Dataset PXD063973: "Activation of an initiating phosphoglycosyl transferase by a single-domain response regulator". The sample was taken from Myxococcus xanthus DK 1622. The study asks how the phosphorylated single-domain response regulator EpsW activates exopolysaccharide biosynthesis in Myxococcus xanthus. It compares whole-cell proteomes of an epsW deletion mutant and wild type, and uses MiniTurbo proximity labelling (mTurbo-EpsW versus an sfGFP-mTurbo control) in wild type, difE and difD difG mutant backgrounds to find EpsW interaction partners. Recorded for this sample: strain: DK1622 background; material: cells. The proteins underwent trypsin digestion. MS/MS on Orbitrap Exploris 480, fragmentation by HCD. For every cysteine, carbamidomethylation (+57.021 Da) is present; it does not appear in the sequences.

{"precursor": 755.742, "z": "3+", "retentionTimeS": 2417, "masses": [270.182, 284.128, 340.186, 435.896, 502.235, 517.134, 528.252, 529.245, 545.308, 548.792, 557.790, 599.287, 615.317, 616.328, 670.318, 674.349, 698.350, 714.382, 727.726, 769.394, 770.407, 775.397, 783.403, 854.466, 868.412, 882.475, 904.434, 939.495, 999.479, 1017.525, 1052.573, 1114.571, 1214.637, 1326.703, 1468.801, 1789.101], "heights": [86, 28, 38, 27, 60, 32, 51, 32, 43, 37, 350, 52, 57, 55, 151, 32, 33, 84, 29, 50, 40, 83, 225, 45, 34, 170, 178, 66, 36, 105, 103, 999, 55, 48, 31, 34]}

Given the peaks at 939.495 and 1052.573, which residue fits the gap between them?
The separation is 113.078, consistent with leucine or isoleucine (L/I) at residue mass 113.084.

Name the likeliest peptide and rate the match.
1. AVVPAPDFAALVPLETEQLER - 99%

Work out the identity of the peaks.
mz,ion
270.182,b(3)
340.186,internal PLE
545.308,y(4)
548.792,y(9)-H2O^2
557.790,y(9)^2
599.287,internal PAPDFA
615.317,internal PDFAAL
674.349,y(5)
775.397,y(6)
904.434,y(7)
939.495,b(10)
1017.525,y(8)
1052.573,b(11)
1114.571,y(9)
1468.801,y(13)

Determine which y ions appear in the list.
y4, y5, y6, y7, y8, y9 and y13.

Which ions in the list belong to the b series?
b3, b10 and b11.

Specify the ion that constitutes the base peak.
The peak at m/z 1114.571 is assigned to y(9), which represents the last 9 residues (PLETEQLER), charge 1+.

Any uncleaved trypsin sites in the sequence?
Count: 0.